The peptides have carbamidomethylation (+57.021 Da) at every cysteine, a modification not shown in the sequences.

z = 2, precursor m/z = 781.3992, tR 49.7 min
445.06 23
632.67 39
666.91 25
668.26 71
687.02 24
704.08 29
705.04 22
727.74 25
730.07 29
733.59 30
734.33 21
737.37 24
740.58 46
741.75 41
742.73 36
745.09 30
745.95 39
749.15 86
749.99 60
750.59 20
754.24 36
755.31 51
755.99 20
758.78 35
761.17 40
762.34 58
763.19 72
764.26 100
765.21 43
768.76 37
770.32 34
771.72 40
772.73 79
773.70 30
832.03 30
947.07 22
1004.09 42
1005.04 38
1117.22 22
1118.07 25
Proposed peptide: ILAM[Oxidation]IGDGATDLEAR
Posterior probability: 0.55
Other possibilities: TLVMIGDGATDLEAR, 0.45
More than one peptide fits the precursor and some of the fragments.
Fragment assignments (top candidate):
772.73,p-18^2+
668.26,y13^2+
704.08,y6
445.06,b4

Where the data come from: Untargeted LC-MS runs of samples labelled Opuntia (prickly pear cactus), in two groups coded E and EndoR that were acquired on different occasions. Peptides were produced with trypsin as the protease. Precursors were fragmented using CID. Fragment tolerance: 0.5 m/z.